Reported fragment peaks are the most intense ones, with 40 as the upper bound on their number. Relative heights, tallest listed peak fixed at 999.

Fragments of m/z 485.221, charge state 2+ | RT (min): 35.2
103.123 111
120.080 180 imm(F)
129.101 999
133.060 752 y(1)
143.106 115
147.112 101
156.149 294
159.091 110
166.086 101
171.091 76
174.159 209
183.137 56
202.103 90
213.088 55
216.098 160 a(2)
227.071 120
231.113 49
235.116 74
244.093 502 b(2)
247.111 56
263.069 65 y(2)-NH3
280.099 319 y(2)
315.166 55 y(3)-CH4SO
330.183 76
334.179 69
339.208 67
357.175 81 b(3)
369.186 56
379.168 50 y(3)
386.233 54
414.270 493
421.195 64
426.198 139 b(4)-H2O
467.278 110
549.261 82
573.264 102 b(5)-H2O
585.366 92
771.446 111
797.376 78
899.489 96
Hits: {"DQLSFVM[Oxidation]N": "99%"}
Chemical formula: C41H64N10O15S
Share of listed intensity explained: 37%
Bond coverage: 5 of 7
Measured neutral mass: 968.427 Da
Cleavage: one end was not made by the enzyme
Order taken from the database: D1-Q2, S4-F5

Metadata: The digesting enzyme was trypsin.